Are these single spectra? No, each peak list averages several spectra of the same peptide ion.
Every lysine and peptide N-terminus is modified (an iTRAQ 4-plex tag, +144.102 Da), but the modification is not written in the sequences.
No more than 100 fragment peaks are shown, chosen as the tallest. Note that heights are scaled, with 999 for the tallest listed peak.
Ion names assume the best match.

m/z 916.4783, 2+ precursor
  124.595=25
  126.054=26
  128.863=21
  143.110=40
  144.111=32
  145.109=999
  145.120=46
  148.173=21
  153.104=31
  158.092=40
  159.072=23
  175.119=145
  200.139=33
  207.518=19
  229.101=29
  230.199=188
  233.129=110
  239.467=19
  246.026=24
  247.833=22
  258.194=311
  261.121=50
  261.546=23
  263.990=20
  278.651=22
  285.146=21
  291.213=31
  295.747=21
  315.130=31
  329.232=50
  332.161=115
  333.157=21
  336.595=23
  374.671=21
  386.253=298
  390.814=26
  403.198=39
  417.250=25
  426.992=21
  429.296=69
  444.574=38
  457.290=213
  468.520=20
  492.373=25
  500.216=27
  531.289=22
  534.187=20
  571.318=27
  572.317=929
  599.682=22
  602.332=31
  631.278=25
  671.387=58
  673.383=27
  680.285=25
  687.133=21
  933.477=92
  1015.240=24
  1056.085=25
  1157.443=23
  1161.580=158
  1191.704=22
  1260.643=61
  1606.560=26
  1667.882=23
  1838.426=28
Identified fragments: {"145.109": "cleaved tag", "158.092": "y1-NH3+", "175.119": "y1+", "229.101": "int(PM)", "230.199": "a1+", "233.129": "int(PY-CO)", "258.194": "b1+", "261.121": "int(PY)", "315.130": "int(AGAD)", "329.232": "b2+", "332.161": "int(PYA)", "386.253": "b3+", "403.198": "int(PYAA)", "417.250": "y3+", "429.296": "a4+", "457.290": "b4+", "531.289": "y4+", "572.317": "b5+", "602.332": "y5+", "671.387": "b6+", "933.477": "y8+", "1161.580": "y10+", "1260.643": "y11+"}
Proposed peptides:
* IAGADVPMPYAANLER | 99%
PTMs: only the fixed ones
Bonds covered: 11 of 15
Organism: Arabidopsis thaliana

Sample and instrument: The biological source of the sample is Arabidopsis thaliana. For these spectra the fragmentation method was HCD.